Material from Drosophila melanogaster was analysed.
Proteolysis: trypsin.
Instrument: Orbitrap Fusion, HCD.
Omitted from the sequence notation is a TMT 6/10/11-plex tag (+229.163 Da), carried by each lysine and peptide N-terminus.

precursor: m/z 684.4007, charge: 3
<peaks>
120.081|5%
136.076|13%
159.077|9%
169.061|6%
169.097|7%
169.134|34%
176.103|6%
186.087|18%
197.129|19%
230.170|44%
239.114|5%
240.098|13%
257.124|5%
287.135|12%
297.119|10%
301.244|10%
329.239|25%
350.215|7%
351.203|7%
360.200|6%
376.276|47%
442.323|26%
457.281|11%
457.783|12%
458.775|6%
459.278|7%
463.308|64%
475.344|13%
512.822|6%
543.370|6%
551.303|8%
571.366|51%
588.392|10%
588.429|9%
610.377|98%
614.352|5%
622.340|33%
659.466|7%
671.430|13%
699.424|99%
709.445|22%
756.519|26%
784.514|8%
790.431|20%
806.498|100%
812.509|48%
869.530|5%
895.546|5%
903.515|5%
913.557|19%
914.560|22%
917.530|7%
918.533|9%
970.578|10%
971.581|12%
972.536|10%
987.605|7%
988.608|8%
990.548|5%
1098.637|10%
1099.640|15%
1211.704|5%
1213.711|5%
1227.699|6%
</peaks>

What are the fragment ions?
y1+ at 376.28; y2+ at 475.34; y3+ at 588.43; y4+ at 659.47; y5+ at 756.52; b3+ at 551.30; b4+ at 622.34; b6+ at 790.43; b7+ at 903.52; b8+ at 990.55; b8-H2O+ at 972.54; Imm-Y at 136.08; cleaved tag at 230.17

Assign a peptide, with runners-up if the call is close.
SYAAPAISYAAPALVK
Chance of being right: 99%

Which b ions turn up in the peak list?
b3, b4, b6, b7 and b8.

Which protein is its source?
Cuticle protein 16.5-like (CG13504, Q9W287), residues 187 to 202 (other genes whose proteins hold it: 1).

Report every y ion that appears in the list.
y1, y2, y3, y4 and y5.